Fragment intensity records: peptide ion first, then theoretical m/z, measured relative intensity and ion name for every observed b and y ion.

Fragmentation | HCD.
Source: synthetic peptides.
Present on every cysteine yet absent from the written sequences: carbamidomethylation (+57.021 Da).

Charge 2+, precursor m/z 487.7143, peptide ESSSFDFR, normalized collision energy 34
175.119 [100] <y1>
217.082 [30] <b2>
292.645 [20] <y4^2>
322.187 [999] <y2>
437.214 [350] <y3>
584.283 [270] <y4>
671.315 [240] <y5>
758.347 [220] <y6>
845.379 [60] <y7>

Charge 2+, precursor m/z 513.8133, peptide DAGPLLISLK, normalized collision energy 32
147.113 [153] <y1>
187.071 [632] <b2>
244.093 [153] <b3>
260.197 [82] <y2>
341.146 [31] <b4>
343.744 [10] <y6^2>
347.229 [398] <y3>
392.271 [999] <y7^2>
420.781 [194] <y8^2>
454.230 [31] <b5>
460.313 [449] <y4>
567.314 [31] <b6>
573.397 [540] <y5>
686.481 [347] <y6>
783.534 [316] <y7>
840.555 [550] <y8>

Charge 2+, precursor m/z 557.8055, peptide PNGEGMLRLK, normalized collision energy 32
147.113 [120] <y1>
212.103 [609] <b2>
260.197 [60] <y2>
269.124 [180] <b3>
359.226 [20] <y6^2>
398.167 [170] <b4>
416.298 [120] <y3>
423.747 [20] <y7^2>
428.211 [90] <b8^2>
452.258 [80] <y8^2>
484.753 [70] <b9^2>
509.279 [350] <y9^2>
529.382 [160] <y4>
586.229 [10] <b6>
660.423 [110] <y5>
717.444 [819] <y6>
846.487 [160] <y7>
855.414 [50] <b8>
903.508 [999] <y8>
968.498 [30] <b9>
1017.551 [799] <y9>

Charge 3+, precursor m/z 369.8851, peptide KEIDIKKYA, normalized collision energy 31
253.118 [147] <y2>
255.158 [49] <y4^2>
258.145 [82] <b2>
311.700 [573] <y5^2>
369.213 [66] <y6^2>
371.229 [82] <b3>
381.213 [524] <y3>
425.755 [33] <y7^2>
486.256 [295] <b4>
509.308 [999] <y4>
599.340 [16] <b5>
622.392 [49] <y5>
727.435 [49] <b6>
737.419 [82] <y6>

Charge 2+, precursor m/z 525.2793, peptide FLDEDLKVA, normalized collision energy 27
189.123 [110] <y2>
261.160 [400] <b2>
317.218 [110] <y3>
376.187 [120] <b3>
430.302 [90] <y4>
431.221 [30] <b7^2>
451.745 [40] <y8^2>
480.755 [50] <b8^2>
505.229 [30] <b4>
545.329 [70] <y5>
620.256 [80] <b5>
674.372 [130] <y6>
733.340 [90] <b6>
789.399 [999] <y7>
861.435 [80] <b7>
902.483 [170] <y8>
960.504 [40] <b8>

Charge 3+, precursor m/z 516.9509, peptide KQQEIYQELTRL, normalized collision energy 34
132.102 [47] <y1>
251.671 [31] <y4^2>
257.161 [62] <b2>
257.635 [47] <b4^2>
288.203 [109] <y2>
314.177 [47] <b5^2>
380.222 [16] <y6^2>
385.219 [94] <b3>
389.251 [515] <y3>
502.335 [656] <y4>
514.262 [437] <b4>
518.295 [125] <y8^2>
524.259 [16] <b8^2>
627.346 [812] <b5>
631.377 [999] <y5>
759.436 [468] <y6>
790.409 [219] <b6>
918.468 [31] <b7>
922.499 [109] <y7>
1047.510 [31] <b8>

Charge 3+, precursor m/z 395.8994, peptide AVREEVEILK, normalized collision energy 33
147.113 [669] <y1>
164.111 [10] <b3^2>
171.113 [80] <b2>
228.632 [10] <b4^2>
260.197 [599] <y2>
293.153 [30] <b5^2>
327.214 [120] <b3>
373.281 [180] <y3>
456.257 [180] <b4>
502.324 [300] <y4>
508.293 [160] <y8^2>
557.827 [120] <y9^2>
585.299 [999] <b5>
601.392 [60] <y5>
684.367 [130] <b6>
813.410 [120] <b7>

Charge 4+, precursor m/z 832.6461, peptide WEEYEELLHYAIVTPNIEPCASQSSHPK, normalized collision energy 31
147.113 [30] <y1>
244.166 [220] <y2>
316.129 [230] <b2>
381.224 [60] <y3>
445.172 [90] <b3>
468.257 [30] <y4>
501.227 [40] <y9^2>
549.753 [619] <y10^2>
555.289 [160] <y5>
608.235 [20] <b4>
615.277 [20] <b9^2>
683.347 [40] <y6>
696.809 [40] <b10^2>
732.328 [130] <b11^2>
770.379 [130] <y7>
776.365 [100] <y14^2>
788.870 [80] <b12^2>
826.888 [30] <y15^2>
841.416 [160] <y8>
888.928 [40] <b14^2>
979.404 [20] <b7>
1001.447 [120] <y9>
1092.488 [20] <b8>
1098.500 [999] <y10>
1227.542 [110] <y11>
1229.547 [50] <b9>
1231.628 [20] <y22^2>
1340.626 [30] <y12>
1360.671 [40] <y24^2>
1392.611 [40] <b10>
1454.669 [10] <y13>
1463.648 [110] <b11>
1551.722 [30] <y14>
1576.732 [70] <b12>
1675.800 [60] <b13>
1776.848 [40] <b14>

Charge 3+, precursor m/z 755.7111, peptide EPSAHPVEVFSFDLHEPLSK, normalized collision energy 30
147.113 [410] <y1>
227.103 [80] <b2>
234.145 [460] <y2>
355.695 [340] <y6^2>
412.237 [330] <y7^2>
444.282 [989] <y4>
469.751 [70] <y8^2>
473.735 [60] <b9^2>
522.231 [310] <b5>
543.285 [100] <y9^2>
573.324 [330] <y5>
586.801 [280] <y10^2>
660.335 [200] <y11^2>
709.869 [60] <y12^2>
710.383 [669] <y6>
774.391 [80] <y13^2>
823.467 [320] <y7>
823.925 [70] <y14^2>
847.394 [230] <b8>
872.451 [999] <y15^2>
911.426 [70] <b16^2>
938.494 [619] <y8>
940.981 [210] <y16^2>
1016.494 [80] <b18^2>
1085.563 [330] <y9>
1093.531 [100] <b10>
1172.595 [400] <y10>
1319.663 [230] <y11>
1418.731 [60] <y12>

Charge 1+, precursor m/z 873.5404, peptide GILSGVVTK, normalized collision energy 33
147.113 [180] <y1>
171.113 [130] <b2>
248.160 [549] <y2>
284.197 [200] <b3>
347.229 [999] <y3>
371.229 [160] <b4>
428.250 [310] <b5>
446.297 [220] <y4>
503.319 [430] <y5>
527.319 [879] <b6>
590.351 [619] <y6>
626.387 [290] <b7>
703.435 [390] <y7>
727.435 [130] <b8>

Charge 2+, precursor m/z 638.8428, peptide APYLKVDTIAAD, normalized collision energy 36
134.045 [629] <y1>
169.097 [460] <b2>
205.082 [999] <y2>
276.119 [140] <y3>
332.160 [519] <b3>
394.221 [40] <b7^2>
444.745 [130] <b8^2>
445.245 [390] <b4>
501.287 [40] <b9^2>
536.805 [10] <b10^2>
573.340 [260] <b5>
672.408 [280] <b6>
787.435 [270] <b7>
832.441 [50] <y8>
888.483 [629] <b8>
945.525 [30] <y9>
1001.567 [250] <b9>
1072.604 [80] <b10>
1108.589 [30] <y10>

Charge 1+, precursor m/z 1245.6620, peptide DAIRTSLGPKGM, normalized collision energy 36
187.071 [20] <b2>
300.155 [50] <b3>
335.175 [40] <y3>
432.228 [190] <y4>
456.257 [200] <b4>
489.249 [340] <y5>
557.304 [90] <b5>
602.333 [100] <y6>
644.336 [60] <b6>
689.365 [120] <y7>
757.420 [80] <b7>
790.413 [120] <y8>
814.442 [130] <b8>
946.514 [50] <y9>
1059.598 [40] <y10>
1096.611 [80] <b11>
1130.635 [999] <y11>

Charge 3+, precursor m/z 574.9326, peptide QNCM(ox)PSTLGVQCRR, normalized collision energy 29
175.119 [30] <y1>
243.109 [40] <b2>
388.203 [20] <y6^2>
403.139 [10] <b3>
444.745 [20] <y7^2>
495.269 [30] <y8^2>
538.785 [50] <y9^2>
587.311 [999] <y10^2>
619.309 [10] <y4>
660.829 [130] <y11^2>
740.845 [130] <y12^2>
797.866 [60] <y13^2>

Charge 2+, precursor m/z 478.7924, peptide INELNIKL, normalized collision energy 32
132.102 [120] <y1>
228.134 [819] <b2>
260.197 [879] <y2>
357.177 [949] <b3>
373.281 [220] <y3>
422.250 [20] <y7^2>
470.261 [140] <b4>
487.324 [440] <y4>
584.304 [410] <b5>
600.408 [350] <y5>
697.388 [30] <b6>
729.451 [500] <y6>
825.483 [70] <b7>
843.493 [999] <y7>